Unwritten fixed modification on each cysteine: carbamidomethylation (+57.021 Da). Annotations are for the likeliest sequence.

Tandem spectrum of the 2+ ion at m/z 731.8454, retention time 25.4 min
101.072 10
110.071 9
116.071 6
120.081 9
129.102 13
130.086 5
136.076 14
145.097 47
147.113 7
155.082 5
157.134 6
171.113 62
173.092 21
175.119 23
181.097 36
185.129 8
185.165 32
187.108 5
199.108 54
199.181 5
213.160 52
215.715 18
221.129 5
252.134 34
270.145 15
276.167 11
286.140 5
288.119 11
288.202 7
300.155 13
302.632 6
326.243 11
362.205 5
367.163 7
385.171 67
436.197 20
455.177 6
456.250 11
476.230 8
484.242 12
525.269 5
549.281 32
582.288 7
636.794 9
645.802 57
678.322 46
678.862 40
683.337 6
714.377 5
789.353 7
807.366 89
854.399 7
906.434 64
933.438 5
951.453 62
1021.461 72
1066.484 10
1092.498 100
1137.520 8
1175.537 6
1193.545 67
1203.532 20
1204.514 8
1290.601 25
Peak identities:
145.097  a2
155.082  b2-H2O
171.113  internal PT-CO
173.092  b2
175.119  y1
181.097  internal PT-H2O
199.108  internal PT
252.134  b3-H2O
270.145  b3
276.167  y2
286.140  internal ADV
288.119  internal TAD
385.171  internal PTAD
436.197  y3
484.242  internal PTADV
549.281  y4
636.794  y11-H2O++
645.802  y11++
678.322  y5
789.353  y6-H2O
807.366  y6
906.434  y7
1021.461  y8
1092.498  y9
1175.537  y10-H2O
1193.545  y10
1290.601  y11
Ranking: {"TAPTADVEELCTR": "very high"}
PTMs: only the fixed ones
Precursor mass error: -0.5 ppm
Share of listed intensity explained: 68%
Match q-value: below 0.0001
Observed mass: 1461.676 Da
Looks chimeric with: VLIADPGNTGYGASK [z=2] - y1 147.113, b2 213.160, b3 326.243, y4 362.205, y5 525.269, y6 582.288, y7 683.337, y9 854.399, y10 951.453, y11 1066.484, y12 1137.520

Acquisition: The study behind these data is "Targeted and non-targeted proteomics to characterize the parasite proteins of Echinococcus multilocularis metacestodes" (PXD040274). The biological material was derived from Echinococcus multilocularis. The digesting enzyme was trypsin. The experiment used HCD for fragmentation.